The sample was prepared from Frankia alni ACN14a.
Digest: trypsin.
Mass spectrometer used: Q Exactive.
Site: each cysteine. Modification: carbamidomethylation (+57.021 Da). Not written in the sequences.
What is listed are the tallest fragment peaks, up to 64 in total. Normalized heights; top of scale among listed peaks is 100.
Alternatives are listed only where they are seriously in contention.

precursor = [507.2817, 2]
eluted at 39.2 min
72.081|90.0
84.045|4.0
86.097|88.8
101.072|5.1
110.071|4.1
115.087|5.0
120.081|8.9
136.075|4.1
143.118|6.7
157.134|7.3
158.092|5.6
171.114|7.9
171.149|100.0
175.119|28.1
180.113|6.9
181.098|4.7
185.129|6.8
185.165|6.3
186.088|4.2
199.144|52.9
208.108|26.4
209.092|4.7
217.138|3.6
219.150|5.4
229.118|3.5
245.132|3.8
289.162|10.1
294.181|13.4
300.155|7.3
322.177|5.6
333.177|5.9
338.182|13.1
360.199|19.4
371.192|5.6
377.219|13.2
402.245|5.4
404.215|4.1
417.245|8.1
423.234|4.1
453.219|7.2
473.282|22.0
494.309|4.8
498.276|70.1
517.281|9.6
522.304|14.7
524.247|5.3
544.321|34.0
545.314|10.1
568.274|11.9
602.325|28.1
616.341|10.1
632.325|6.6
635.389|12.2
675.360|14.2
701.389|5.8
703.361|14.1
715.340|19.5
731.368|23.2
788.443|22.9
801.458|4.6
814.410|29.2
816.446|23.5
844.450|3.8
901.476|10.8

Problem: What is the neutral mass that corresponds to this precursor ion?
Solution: A neutral mass of 1012.549 Da follows from (m/z − 1.00728) × 2.

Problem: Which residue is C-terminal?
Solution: Residue: arginine (R).

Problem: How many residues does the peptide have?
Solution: Residue count: 10.

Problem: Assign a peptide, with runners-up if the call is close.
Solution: QPLMALAGGR, 99%

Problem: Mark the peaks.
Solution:
| m/z | ion |
|---|---|
| 84.05 | Imm-Q-NH3 |
| 86.10 | Imm-L/I |
| 101.07 | a1+ |
| 158.09 | y1-NH3+ |
| 175.12 | y1+ |
| 186.09 | int(AGG) |
| 208.11 | b2-H2O+ |
| 209.09 | b2-NH3+ |
| 289.16 | y3+ |
| 322.18 | b3-NH3+ |
| 338.18 | y7++ |
| 360.20 | y4+ |
| 453.22 | b4-NH3+ |
| 473.28 | y5+ |
| 498.28 | prec-H2O++ |
| 544.32 | y6+ |
| 675.36 | y7+ |
| 788.44 | y8+ |

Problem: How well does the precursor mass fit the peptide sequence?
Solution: Theoretical m/z = 507.2817, thus error = +0.1 ppm.

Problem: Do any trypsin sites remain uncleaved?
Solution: No site was missed.